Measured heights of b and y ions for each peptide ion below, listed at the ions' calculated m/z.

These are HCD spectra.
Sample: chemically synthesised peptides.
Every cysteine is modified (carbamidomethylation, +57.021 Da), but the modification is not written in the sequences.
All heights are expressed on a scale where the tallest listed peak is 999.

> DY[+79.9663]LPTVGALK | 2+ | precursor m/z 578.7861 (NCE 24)
	147.113 [60] "y(1)"
	260.197 [80] "y(2)"
	343.216 [30] "y(7)^2"
	359.064 [749] "b(2)"
	388.255 [110] "y(4)"
	399.758 [20] "y(8)^2"
	472.148 [410] "b(3)"
	487.324 [30] "y(5)"
	588.372 [60] "y(6)"
	670.248 [20] "b(5)"
	685.424 [999] "y(7)"
	769.317 [20] "b(6)"
	798.508 [260] "y(8)"

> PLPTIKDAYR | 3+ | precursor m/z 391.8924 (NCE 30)
	175.119 [340] "y(1)"
	211.144 [300] "b(2)"
	308.197 [20] "b(3)"
	326.674 [110] "y(5)^2"
	338.182 [60] "y(2)"
	383.216 [80] "y(6)^2"
	409.219 [370] "y(3)"
	433.740 [210] "y(7)^2"
	482.267 [999] "y(8)^2"
	524.246 [739] "y(4)"
	538.809 [130] "y(9)^2"
	652.341 [629] "y(5)"
	765.425 [440] "y(6)"
	866.473 [330] "y(7)"
	963.526 [30] "y(8)"

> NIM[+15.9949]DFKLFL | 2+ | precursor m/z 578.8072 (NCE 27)
	132.102 [220] "y(1)"
	228.134 [380] "b(2)"
	279.170 [290] "y(2)"
	375.170 [110] "b(3)"
	383.184 [30] "b(6)^2"
	439.726 [50] "b(7)^2"
	465.244 [90] "y(7)^2"
	490.197 [60] "b(4)"
	513.260 [30] "b(8)^2"
	520.349 [130] "y(4)"
	521.786 [170] "y(8)^2"
	637.265 [100] "b(5)"
	667.418 [140] "y(5)"
	765.360 [80] "b(6)"
	782.445 [280] "y(6)"
	878.444 [400] "b(7)"
	929.480 [999] "y(7)"
	1025.512 [140] "b(8)"

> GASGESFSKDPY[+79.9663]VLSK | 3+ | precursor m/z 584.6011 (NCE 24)
	129.066 [130] "b(2)"
	147.113 [10] "y(1)"
	216.098 [50] "b(3)"
	234.145 [20] "y(2)"
	347.229 [10] "y(3)"
	393.694 [120] "y(6)^2"
	402.162 [10] "b(5)"
	451.207 [30] "y(7)^2"
	515.254 [20] "y(8)^2"
	558.770 [50] "y(9)^2"
	632.305 [70] "y(10)^2"
	675.821 [240] "y(11)^2"
	740.342 [90] "y(12)^2"
	768.853 [320] "y(13)^2"
	786.380 [110] "y(6)"
	812.369 [999] "y(14)^2"
	901.407 [40] "y(7)"
	966.416 [20] "b(10)"
	1116.534 [10] "y(9)"

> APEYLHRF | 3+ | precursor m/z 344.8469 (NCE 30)
	166.086 [140] "y(1)"
	169.097 [50] "b(2)"
	230.127 [280] "y(3)^2"
	286.669 [190] "y(4)^2"
	298.140 [50] "b(3)"
	322.187 [420] "y(2)"
	368.200 [200] "y(5)^2"
	432.722 [190] "y(6)^2"
	459.246 [999] "y(3)"
	481.248 [150] "y(7)^2"
	572.330 [679] "y(4)"
	735.394 [739] "y(5)"
	864.436 [519] "y(6)"

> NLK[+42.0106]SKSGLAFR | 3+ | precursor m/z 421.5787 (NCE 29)
	175.119 [160] "y(1)"
	228.134 [100] "b(2)"
	322.187 [120] "y(2)"
	389.732 [60] "y(7)^2"
	393.224 [330] "y(3)"
	398.240 [60] "b(3)"
	433.248 [210] "y(8)^2"
	506.309 [70] "y(4)"
	518.301 [999] "y(9)^2"
	563.330 [280] "y(5)"
	574.843 [180] "y(10)^2"
	650.362 [529] "y(6)"
	778.457 [120] "y(7)"
	865.489 [170] "y(8)"

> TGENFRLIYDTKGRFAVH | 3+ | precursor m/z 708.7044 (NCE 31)
	156.077 [999] "y(1)"
	159.076 [54] "b(2)"
	255.145 [65] "y(2)"
	288.119 [22] "b(3)"
	326.182 [22] "y(3)"
	343.690 [11] "y(6)^2"
	353.169 [11] "b(6)^2"
	407.738 [43] "y(7)^2"
	409.711 [33] "b(7)^2"
	458.262 [369] "y(8)^2"
	515.775 [33] "y(9)^2"
	597.307 [33] "y(10)^2"
	686.373 [152] "y(6)"
	705.331 [33] "b(6)"
	814.468 [43] "y(7)"
	818.416 [54] "b(7)"
	826.431 [11] "b(14)^2"
	899.965 [11] "b(15)^2"
	915.516 [43] "y(8)"
	918.997 [22] "y(15)^2"
	931.500 [65] "b(8)"
	935.484 [130] "b(16)^2"
	983.518 [22] "y(16)^2"
	985.018 [315] "b(17)^2"
	1012.029 [33] "y(17)^2"
	1030.543 [43] "y(9)"
	1094.563 [22] "b(9)"
	1193.606 [33] "y(10)"
	1209.590 [206] "b(10)"
	1310.638 [22] "b(11)"

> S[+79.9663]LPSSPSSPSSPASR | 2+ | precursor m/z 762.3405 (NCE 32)
	175.119 [20] "y(1)"
	262.151 [10] "y(2)"
	281.090 [20] "b(2)"
	351.182 [20] "y(7)^2"
	378.142 [30] "b(3)"
	394.698 [10] "y(8)^2"
	430.241 [110] "y(4)"
	486.741 [160] "y(10)^2"
	517.273 [30] "y(5)"
	530.257 [130] "y(11)^2"
	604.305 [60] "y(6)"
	622.299 [689] "y(13)^2"
	678.841 [20] "y(14)^2"
	701.358 [410] "y(7)"
	788.390 [130] "y(8)"
	875.422 [110] "y(9)"
	972.474 [999] "y(10)"
	1059.506 [200] "y(11)"
	1146.539 [250] "y(12)"
	1243.591 [100] "y(13)"

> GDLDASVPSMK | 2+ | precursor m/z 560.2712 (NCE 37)
	147.113 [50] "y(1)"
	173.056 [60] "b(2)"
	278.153 [120] "y(2)"
	286.140 [40] "b(3)"
	365.185 [90] "y(3)"
	401.167 [30] "b(4)"
	462.238 [999] "y(4)"
	561.307 [90] "y(5)"
	648.339 [130] "y(6)"
	719.376 [200] "y(7)"
	834.403 [190] "y(8)"
	947.487 [10] "y(9)"

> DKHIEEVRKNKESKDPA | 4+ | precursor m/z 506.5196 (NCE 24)
	187.108 [126] "y(2)"
	244.129 [149] "b(2)"
	302.135 [23] "y(3)"
	381.188 [23] "b(3)"
	424.574 [368] "y(11)^3"
	459.925 [80] "b(11)^3"
	467.588 [69] "y(12)^3"
	502.939 [80] "b(12)^3"
	510.602 [46] "y(13)^3"
	517.262 [57] "y(5)"
	548.297 [149] "y(14)^3"
	574.648 [57] "b(14)^3"
	593.983 [999] "y(15)^3"
	612.990 [287] "b(15)^3"
	646.304 [46] "y(6)"
	752.357 [103] "b(6)"
	797.421 [34] "b(13)^2"

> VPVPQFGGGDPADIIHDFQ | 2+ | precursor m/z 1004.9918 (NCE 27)
	197.128 [350] "b(2)"
	296.197 [240] "b(3)"
	393.250 [30] "b(4)"
	521.308 [80] "b(5)"
	546.231 [480] "y(4)"
	668.377 [90] "b(6)"
	725.398 [30] "b(7)"
	772.399 [90] "y(6)"
	782.420 [20] "b(8)"
	800.910 [140] "b(16)^2"
	808.871 [20] "y(15)^2"
	839.441 [20] "b(9)"
	857.397 [999] "y(16)^2"
	858.423 [579] "b(17)^2"
	887.426 [30] "y(7)"
	906.931 [70] "y(17)^2"
	931.957 [190] "b(18)^2"
	954.468 [370] "b(10)"
	955.458 [240] "y(18)^2"
	1055.516 [370] "y(9)"
	1122.558 [20] "b(12)"
	1170.543 [20] "y(10)"
	1227.564 [20] "y(11)"
	1237.585 [100] "b(13)"
	1284.585 [30] "y(12)"
	1341.607 [100] "y(13)"
	1350.669 [70] "b(14)"
	1463.753 [140] "b(15)"
	1488.675 [90] "y(14)"
	1713.787 [170] "y(16)"
	1812.855 [30] "y(17)"

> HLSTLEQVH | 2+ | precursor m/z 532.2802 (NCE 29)
	156.077 [949] "y(1)"
	251.150 [999] "b(2)"
	255.145 [240] "y(2)"
	341.182 [50] "b(6)^2"
	383.204 [70] "y(3)"
	512.246 [110] "y(4)"
	552.314 [60] "b(5)"
	625.330 [80] "y(5)"
	681.357 [130] "b(6)"
	726.378 [100] "y(6)"
	809.415 [290] "b(7)"
	813.410 [899] "y(7)"
	908.484 [410] "b(8)"
	926.494 [260] "y(8)"